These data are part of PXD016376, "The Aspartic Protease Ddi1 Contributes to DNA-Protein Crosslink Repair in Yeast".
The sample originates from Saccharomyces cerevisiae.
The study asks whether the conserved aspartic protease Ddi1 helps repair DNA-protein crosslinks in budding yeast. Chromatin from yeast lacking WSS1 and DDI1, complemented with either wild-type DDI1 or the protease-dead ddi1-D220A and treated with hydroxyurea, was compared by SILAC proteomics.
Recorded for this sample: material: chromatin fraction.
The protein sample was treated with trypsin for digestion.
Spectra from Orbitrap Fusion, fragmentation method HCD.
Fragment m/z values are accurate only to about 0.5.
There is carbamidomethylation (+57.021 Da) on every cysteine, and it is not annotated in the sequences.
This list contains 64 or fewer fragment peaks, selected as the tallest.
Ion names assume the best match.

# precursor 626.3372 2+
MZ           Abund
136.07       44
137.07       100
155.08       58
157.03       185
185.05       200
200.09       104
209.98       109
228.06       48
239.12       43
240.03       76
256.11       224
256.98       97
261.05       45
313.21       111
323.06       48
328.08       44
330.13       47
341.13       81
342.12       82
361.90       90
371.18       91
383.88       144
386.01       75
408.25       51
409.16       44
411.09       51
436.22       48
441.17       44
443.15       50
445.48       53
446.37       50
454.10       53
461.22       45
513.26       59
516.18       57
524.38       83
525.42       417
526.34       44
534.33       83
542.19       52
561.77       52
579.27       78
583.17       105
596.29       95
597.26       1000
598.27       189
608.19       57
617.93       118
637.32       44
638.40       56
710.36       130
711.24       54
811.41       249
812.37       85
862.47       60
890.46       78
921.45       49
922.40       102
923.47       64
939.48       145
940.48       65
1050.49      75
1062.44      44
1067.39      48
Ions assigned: y1-18 (137.07), y1 (155.08), a2 (157.03), b2 (185.05), y2-17 (239.12), y2 (256.11), b3 (313.21), y3 (371.18), b4 (441.17), y9-18^2 (525.42), y9^2 (534.33), b5 (542.19), y5-18 (579.27), y5 (597.26), y5 13C (598.27), b6-18 (637.32), b6-17 (638.40), y6 (710.36), y6 13C (711.24), y7 (811.41), y7 13C (812.37), y8-18 (921.45), y8-17 (922.40), y8-17 13C (923.47), y8 (939.48), y8 13C (940.48), y9-17 (1050.49)
Match: LAQQTIPEDTK[Label:13C(6)15N(2)] (confidence 0.99)
Modifications: a heavy SILAC label on K11 | Elemental formula: C47[13C]6H90N12[15N]2O20 | Precursor mass error: +0.1 ppm | Share of listed intensity explained: 62% | Bond coverage: 8 of 10 | Measured neutral mass: 1250.660 Da | Order taken from the database: L1-A2, P7-E8